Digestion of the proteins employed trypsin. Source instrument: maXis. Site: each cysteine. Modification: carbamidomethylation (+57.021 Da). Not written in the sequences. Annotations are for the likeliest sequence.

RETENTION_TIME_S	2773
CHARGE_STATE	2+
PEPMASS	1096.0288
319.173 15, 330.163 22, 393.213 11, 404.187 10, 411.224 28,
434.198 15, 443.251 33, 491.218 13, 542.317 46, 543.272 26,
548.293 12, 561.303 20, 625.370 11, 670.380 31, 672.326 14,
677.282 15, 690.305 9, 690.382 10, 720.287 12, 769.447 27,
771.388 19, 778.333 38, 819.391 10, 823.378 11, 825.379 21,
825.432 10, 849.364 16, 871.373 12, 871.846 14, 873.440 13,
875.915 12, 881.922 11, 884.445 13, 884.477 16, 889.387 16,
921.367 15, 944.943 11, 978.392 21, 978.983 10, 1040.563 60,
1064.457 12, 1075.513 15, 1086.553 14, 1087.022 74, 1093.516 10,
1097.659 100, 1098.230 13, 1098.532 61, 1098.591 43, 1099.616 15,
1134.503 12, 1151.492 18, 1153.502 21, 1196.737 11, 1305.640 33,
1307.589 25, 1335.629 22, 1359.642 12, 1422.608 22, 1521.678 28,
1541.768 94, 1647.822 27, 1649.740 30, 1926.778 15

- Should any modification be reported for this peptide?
  The answer is no.

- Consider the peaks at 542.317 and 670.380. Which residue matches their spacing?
  Gap 128.063: glutamine (Q), residue mass 128.059.

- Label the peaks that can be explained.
  319.173 → y3
330.163 → b3
434.198 → y4
443.251 → b4
542.317 → b5
670.380 → b6
677.282 → y6
769.447 → b7
778.333 → y7
825.379 → y16 2+
849.364 → y8
884.477 → b8
978.983 → y19-H2O 2+
1040.563 → b10
1064.457 → y10
1087.022 → precursor-H2O 2+
1151.492 → y11
1307.589 → y13
1422.608 → y14
1521.678 → y15
1649.740 → y16

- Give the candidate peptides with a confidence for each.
  #1 SELLVQVDGVSNTATNEDGSR | 99%

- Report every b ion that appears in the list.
  b3, b4, b5, b6, b7, b8 and b10.

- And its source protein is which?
  Katanin p60 ATPase-containing subunit A1 (AAA1, Q9SEX2), residues 361 to 381.

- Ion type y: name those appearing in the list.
  y3, y4, y6, y7, y8, y10, y11, y13, y14, y15 and y16.

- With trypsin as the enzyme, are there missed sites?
  Missed sites: 0.